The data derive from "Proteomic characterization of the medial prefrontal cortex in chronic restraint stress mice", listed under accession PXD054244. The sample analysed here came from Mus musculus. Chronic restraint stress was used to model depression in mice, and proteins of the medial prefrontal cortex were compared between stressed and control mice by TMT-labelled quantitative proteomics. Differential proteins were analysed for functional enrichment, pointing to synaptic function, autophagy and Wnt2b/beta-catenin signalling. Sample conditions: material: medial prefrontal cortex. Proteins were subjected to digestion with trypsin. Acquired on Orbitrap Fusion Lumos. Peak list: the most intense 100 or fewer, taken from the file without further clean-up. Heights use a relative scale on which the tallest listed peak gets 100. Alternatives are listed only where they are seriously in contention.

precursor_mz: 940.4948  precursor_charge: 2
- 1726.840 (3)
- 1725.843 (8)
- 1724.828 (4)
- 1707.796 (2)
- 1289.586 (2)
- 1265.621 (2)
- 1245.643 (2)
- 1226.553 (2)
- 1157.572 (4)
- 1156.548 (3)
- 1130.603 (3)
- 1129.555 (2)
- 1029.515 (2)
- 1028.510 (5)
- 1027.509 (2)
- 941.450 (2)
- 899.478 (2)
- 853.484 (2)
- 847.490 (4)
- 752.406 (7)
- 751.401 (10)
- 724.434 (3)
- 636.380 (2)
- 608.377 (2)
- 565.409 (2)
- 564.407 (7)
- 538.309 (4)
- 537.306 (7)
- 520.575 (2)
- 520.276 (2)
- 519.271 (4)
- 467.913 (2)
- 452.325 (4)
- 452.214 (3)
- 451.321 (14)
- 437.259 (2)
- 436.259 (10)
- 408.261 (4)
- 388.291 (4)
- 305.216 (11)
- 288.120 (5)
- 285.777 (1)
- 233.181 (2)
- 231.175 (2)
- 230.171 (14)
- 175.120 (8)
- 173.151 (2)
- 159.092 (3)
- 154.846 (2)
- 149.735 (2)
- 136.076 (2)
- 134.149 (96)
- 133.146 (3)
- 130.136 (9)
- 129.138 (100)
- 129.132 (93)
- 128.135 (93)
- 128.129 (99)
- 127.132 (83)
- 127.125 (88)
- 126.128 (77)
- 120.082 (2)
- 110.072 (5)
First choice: [+304.2071]-MTVDFEEC[+57.0215]LK[+304.2071] (confident)
Modified residues: a TMTpro tag on the N-terminus, carbamidomethylation on C8 and a TMTpro tag on K10 | Mass error: +1.8 ppm | Backbone bonds with an ion: 8 of 9 | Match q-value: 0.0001 | Protein match: Arf-GAP with coiled-coil, ANK repeat and PH domain-containing protein 2 (Acap2, Q6ZQK5) | Location: 3-12
Annotated peaks: y1 +K[+304.2071] = 451.321, y2 +L = 564.407, y3 +C[+57.0215] = 724.434, y4 +E = 853.484, b1 +[+304.2071]-M = 436.259, b2 +T = 537.306, b3 +V = 636.380, b4 +D = 751.401, b6 +FE = 1027.509, b7 +E = 1156.548, a1 = 408.261, a3 = 608.377, immonium F = 120.082, tag ion = 305.216, tag reporter = 126.128, tag reporter = 127.125, tag reporter = 127.132, tag reporter = 128.129, tag reporter = 128.135, tag reporter = 129.132, tag reporter = 129.138, tag reporter = 130.136, tag reporter = 133.146, tag reporter = 134.149, b1 iso1 = 437.259, y1 iso1 = 452.325, b2 iso1 = 538.309, y2 iso1 = 565.409, b4 iso1 = 752.406